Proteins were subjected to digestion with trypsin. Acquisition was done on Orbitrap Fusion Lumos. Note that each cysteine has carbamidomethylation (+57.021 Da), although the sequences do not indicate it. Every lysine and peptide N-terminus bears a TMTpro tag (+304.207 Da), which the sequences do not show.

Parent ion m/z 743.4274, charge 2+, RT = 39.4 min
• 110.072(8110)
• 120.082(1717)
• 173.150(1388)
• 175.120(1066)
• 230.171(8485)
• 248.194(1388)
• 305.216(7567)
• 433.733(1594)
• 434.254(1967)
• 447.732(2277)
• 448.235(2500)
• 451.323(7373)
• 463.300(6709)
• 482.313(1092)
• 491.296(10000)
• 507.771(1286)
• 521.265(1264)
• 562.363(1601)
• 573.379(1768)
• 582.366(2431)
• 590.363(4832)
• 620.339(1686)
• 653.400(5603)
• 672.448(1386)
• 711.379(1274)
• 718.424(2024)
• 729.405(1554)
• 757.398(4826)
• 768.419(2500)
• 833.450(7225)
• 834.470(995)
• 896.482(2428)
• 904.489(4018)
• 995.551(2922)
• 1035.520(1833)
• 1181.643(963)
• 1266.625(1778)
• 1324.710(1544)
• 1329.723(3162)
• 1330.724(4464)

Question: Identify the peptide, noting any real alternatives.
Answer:
1) WVQDAMK: almost certain

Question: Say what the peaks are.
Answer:
b1: 491.296
whole tag: 305.216
y1: 451.323
b4: 833.450
a1: 463.300
y3: 653.400
b2: 590.363
b5: 904.489
y6: 995.551
y4: 768.419
y2: 582.366
y5: 896.482
b3: 718.424
b6: 1035.520
a2: 562.363

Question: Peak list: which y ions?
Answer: y1, y2, y3, y4, y5 and y6.